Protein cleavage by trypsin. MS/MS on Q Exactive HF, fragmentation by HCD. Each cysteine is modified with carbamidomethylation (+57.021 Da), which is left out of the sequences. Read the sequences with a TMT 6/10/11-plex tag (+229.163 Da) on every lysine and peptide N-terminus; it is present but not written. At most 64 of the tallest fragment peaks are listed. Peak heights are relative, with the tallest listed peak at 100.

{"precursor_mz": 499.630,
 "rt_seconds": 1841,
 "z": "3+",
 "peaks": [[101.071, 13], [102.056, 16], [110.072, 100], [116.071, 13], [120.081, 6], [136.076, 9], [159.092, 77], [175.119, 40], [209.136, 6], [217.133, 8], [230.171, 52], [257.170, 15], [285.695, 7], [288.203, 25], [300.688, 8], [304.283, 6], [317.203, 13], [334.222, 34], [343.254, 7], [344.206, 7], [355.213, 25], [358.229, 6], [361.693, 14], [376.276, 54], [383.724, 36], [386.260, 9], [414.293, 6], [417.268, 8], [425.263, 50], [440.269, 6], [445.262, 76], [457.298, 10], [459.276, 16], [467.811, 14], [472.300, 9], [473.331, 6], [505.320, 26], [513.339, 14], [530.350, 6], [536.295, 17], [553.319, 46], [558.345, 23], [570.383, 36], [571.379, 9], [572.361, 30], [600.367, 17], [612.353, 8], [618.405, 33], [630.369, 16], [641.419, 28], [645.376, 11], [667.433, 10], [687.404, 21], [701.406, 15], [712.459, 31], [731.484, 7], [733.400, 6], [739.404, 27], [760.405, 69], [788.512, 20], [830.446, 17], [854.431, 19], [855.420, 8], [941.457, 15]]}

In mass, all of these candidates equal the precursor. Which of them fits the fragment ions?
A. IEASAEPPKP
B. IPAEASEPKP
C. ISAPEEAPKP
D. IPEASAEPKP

Option A.

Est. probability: 0.99
Explained peaks:
| m/z | ion |
|---|---|
| 102.06 | immonium E |
| 116.07 | y1 |
| 230.17 | cleaved tag |
| 285.70 | y3++ |
| 334.22 | y4++ |
| 343.25 | b1 |
| 472.30 | b2 |
| 473.33 | y2 |
| 570.38 | y3 |
| 612.35 | b4-H2O |
| 630.37 | b4 |
| 667.43 | y4 |
| 701.41 | b5 |
| 830.45 | b6 |
Probably mixed in: GAVLAAVSSHK [z=3] - b2 358.23, y1 376.28, b3 457.30, y2 513.34, y3 600.37, b5 641.42, y4 687.40, b6 712.46